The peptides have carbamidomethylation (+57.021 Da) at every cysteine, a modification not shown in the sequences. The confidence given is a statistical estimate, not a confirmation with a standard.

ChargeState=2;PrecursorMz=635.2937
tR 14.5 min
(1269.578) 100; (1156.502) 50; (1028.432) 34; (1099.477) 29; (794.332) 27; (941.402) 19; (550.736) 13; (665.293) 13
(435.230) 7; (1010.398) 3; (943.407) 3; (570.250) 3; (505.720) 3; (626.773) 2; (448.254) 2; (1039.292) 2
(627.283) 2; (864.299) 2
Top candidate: LGASFEDDCKK (near certain, 99%)
Calculated monoisotopic mass: 1268.5707 Da | Explained intensity: 91% | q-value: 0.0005 | From protein: Elicitin (P43SY_003511, A0AAD5LSZ2) | Location: 98-108
Ion assignments: p+ = 1269.58, y10+ = 1156.50, y8+ = 1028.43, y9+ = 1099.48, y6+ = 794.33, y7+ = 941.40, y5+ = 665.29, y3+ = 435.23, y8-H2O++ = 505.72, p-NH3++ = 626.77

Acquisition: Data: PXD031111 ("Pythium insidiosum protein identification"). Organism of origin: Pythium sp. PV So7. The study profiles the secreted/extracellular proteome (secretome) of the human and animal pathogenic oomycete Pythium insidiosum, strain Pi-S, a clinical isolate. Cell-free culture filtrates from cultures grown at ambient (25 °C) and body (37 °C) temperature were analysed in duplicate to find temperature-responsive secreted proteins. The protein sample was treated with trypsin for digestion. The instrument was Bruker Daltonics micrOTOF series.